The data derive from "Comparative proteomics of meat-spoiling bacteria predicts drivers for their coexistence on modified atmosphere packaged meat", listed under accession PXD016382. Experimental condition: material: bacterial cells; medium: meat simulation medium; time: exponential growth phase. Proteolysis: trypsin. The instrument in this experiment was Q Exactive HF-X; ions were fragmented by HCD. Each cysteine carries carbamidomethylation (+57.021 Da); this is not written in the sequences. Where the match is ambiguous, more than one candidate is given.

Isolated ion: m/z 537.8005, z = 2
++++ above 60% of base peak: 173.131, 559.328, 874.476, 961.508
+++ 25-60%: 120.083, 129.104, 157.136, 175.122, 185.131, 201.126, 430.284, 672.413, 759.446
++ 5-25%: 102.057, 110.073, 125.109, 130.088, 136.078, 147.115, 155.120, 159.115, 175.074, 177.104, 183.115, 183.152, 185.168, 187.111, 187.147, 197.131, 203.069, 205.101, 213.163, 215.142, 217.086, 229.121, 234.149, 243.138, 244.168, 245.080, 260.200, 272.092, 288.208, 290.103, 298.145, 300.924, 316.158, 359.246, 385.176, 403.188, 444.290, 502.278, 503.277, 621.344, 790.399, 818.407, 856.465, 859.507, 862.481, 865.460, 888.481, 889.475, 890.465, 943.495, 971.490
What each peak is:
102.057 → imm(E)
157.136 → internal AL-CO
173.131 → a2
175.074 → internal SD-CO
175.122 → y1
183.115 → b2-H2O
185.131 → internal AL
201.126 → b2
203.069 → internal SD
215.142 → internal LE-CO
243.138 → internal LE
272.092 → internal SDS-H2O
288.208 → y2
290.103 → internal SDS
298.145 → b3-H2O
316.158 → b3
359.246 → y3
385.176 → b4-H2O
403.188 → b4
430.284 → y4
559.328 → y5
672.413 → y6
759.446 → y7
856.465 → y8-H2O
874.476 → y8
943.495 → y9-H2O
961.508 → y9
Potential peptides:
- LSDSLEAALR, probability 0.99
Mods: none
Molecular formula: C45H79N13O17
Calculated monoisotopic mass: 1073.5717 Da
Share of listed intensity explained: 66%
Bonds covered: 9 of 9
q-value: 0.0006
Protein match: UvrABC system protein A (uvrA, A0A2X0SCH9)
Protein positions: 220-229
Measured neutral mass: 1073.586 Da
Residues the ladder does not order: none